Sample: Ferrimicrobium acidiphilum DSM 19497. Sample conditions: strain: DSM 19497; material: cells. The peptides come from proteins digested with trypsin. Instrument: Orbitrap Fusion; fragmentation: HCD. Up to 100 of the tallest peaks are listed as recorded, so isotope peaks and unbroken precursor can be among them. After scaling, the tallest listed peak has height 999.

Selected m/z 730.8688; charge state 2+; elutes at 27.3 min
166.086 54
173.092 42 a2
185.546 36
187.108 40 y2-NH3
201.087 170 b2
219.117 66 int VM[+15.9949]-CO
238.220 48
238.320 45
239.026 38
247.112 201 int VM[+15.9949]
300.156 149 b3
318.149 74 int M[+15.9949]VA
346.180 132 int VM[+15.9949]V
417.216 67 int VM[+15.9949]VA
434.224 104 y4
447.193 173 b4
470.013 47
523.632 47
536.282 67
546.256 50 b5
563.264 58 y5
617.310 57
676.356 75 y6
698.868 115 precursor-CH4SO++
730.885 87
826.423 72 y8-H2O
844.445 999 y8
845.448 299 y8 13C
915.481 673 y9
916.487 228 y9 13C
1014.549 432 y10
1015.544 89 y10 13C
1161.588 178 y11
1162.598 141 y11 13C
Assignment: AEVM[+15.9949]VAPALQ[+0.9840]TEGK
Match confidence: 98%
Elemental formula: C62H105N15O23S | Monoisotopic mass: 1459.7228 Da | Mass error: +0.1 ppm | Explained intensity: 90% | Bond coverage: 8 of 13 | Source protein: Putative oxidoreductase (FEAC_05060, A0A0D8FWX2) | Residues: 362-375 | Protein's organism: Ferrimicrobium acidiphilum | Measured neutral mass: 1459.723 Da